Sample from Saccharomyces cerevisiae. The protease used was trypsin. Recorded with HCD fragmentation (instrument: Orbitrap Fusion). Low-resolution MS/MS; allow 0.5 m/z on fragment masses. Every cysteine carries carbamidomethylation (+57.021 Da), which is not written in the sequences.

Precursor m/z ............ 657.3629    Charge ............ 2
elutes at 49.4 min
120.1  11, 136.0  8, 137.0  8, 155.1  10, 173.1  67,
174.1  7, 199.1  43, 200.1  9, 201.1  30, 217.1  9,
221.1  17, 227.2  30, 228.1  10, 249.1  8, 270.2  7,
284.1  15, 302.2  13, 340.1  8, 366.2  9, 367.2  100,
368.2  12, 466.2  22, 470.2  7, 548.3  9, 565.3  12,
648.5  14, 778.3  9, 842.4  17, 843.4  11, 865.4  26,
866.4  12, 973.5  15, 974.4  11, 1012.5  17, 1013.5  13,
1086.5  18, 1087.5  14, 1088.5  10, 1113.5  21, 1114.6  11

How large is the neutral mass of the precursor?
1312.711 Da = 2 × (m/z − 1.00728).

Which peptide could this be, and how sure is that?
SLTFSNVVVPDK[Label:13C(6)15N(2)] [99%]

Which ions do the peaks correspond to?
imm F at 120.1; y1 at 155.1; a2 at 173.1; b2 at 201.1; y2 at 270.2; b3-H2O at 284.1; b3 at 302.2; y3 at 367.2; y3 iso1 at 368.2; y4 at 466.2; y5-NH3 or y10-H2O++ at 548.3; y5 at 565.3; precursor-H2O++ at 648.5; y7 at 778.3; y8 at 865.4; y8 iso1 at 866.4; y9 at 1012.5; y9 iso1 at 1013.5; y10 at 1113.5; y10 iso1 at 1114.6

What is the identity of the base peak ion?
m/z 367.2 represents y3, namely the last 3 residues (PDK), charge 1+.

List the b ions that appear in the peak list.
b2 and b3.

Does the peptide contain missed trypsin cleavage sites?
No site was missed.